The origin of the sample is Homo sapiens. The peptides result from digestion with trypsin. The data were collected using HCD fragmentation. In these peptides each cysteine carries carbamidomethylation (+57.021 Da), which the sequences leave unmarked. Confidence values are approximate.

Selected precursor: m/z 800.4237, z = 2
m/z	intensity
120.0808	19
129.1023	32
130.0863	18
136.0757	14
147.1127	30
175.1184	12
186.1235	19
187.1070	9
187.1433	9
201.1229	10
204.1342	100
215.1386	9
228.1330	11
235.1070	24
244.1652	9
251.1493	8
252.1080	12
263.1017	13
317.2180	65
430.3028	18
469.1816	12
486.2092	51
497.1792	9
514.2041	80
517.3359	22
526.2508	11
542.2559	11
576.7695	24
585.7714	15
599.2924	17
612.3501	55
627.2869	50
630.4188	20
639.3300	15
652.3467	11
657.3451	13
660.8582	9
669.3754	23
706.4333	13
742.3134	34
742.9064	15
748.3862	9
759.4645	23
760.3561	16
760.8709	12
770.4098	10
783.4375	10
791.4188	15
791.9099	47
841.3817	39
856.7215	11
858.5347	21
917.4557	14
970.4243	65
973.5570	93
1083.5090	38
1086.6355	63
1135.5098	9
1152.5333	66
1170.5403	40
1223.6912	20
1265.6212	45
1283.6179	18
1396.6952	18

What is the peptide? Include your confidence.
{"DFNHIN[Deamidated]VELSLLGK": "99%"}

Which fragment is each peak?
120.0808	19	imm F
129.1023	32	y1-18
130.0863	18	y1-17
136.0757	14	?
147.1127	30	y1
175.1184	12	?
186.1235	19	y2-18
187.1070	9	y2-17
187.1433	9	?
201.1229	10	internal LS
204.1342	100	y2
215.1386	9	?
228.1330	11	?
235.1070	24	a2
244.1652	9	?
251.1493	8	internal HI
252.1080	12	internal NH
263.1017	13	b2
317.2180	65	y3
430.3028	18	y4
469.1816	12	?
486.2092	51	a4
497.1792	9	b4-17
514.2041	80	b4
517.3359	22	y5
526.2508	11	?
542.2559	11	b9^2
576.7695	24	b10-18^2
585.7714	15	b10^2
599.2924	17	a5
612.3501	55	y11^2
627.2869	50	b5
630.4188	20	y6
639.3300	15	?
652.3467	11	?
657.3451	13	?
660.8582	9	y12-17^2
669.3754	23	y12^2
706.4333	13	?
742.3134	34	b6
742.9064	15	y13^2
748.3862	9	?
759.4645	23	y7
760.3561	16	?
760.8709	12	?
770.4098	10	?
783.4375	10	?
791.4188	15	p-18^2
791.9099	47	p-17^2
841.3817	39	b7
856.7215	11	?
858.5347	21	y8
917.4557	14	?
970.4243	65	b8
973.5570	93	y9
1083.5090	38	b9
1086.6355	63	y10
1135.5098	9	?
1152.5333	66	b10-18
1170.5403	40	b10
1223.6912	20	y11
1265.6212	45	b11-18
1283.6179	18	b11
1396.6952	18	b12

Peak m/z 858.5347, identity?
m/z 858.5347 is y8: the last 8 residues (VELSLLGK), charge 1+.

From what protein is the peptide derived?
Large ribosomal subunit protein uL6 (RPL9, P32969), residues 37 to 50.

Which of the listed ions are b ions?
b2, b4, b5, b6, b7, b8, b9, b10, b11 and b12.

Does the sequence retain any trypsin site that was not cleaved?
Count: 0.